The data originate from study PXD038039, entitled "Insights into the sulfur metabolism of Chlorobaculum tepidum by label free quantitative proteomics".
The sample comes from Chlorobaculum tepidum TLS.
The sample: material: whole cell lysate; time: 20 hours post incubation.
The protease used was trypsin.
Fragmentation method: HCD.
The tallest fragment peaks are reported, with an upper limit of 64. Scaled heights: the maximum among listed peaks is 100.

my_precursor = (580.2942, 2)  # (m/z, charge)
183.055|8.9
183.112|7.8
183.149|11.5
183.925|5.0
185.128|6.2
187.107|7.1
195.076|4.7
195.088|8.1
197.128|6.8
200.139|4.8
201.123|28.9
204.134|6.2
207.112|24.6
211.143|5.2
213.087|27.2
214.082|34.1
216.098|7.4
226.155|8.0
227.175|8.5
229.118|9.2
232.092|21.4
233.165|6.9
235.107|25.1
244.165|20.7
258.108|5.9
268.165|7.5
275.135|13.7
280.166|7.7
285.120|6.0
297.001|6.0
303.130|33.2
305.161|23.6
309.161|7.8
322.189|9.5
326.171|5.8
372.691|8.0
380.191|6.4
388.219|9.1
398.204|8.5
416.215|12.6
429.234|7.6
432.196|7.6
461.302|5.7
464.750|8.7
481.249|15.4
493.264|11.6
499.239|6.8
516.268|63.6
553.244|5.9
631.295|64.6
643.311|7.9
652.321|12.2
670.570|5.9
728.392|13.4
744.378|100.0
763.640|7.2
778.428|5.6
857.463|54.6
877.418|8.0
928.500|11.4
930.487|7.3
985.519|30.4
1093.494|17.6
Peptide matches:
1) SSGALLDGHFR (0.99)
Modified residues: none
Molecular formula: C50H78N16O16
Monoisotopic mass: 1158.5782 Da
Error: -3.7 ppm
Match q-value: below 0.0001
Organism: Chlorobaculum tepidum
Identified fragments: 744.38 y6, 631.30 y5, 516.27 y4, 857.46 y7, 214.08 b3-H2O, 303.13 b4, 985.52 y9, 201.12 int(LD-CO), 305.16 y2-NH3, 232.09 b3, 275.14 a4, 416.22 b5, 493.26 y9²⁺, 928.50 y8, 322.19 y2, 229.12 int(LD), 388.22 a5, 464.75 y8²⁺, 398.20 b5-H2O, 227.18 int(LL), 195.09 int(GH), 372.69 y6²⁺, 429.23 y7²⁺, 216.10 int(SGA), 499.24 y4-NH3, 185.13 int(AL), 285.12 b4-H2O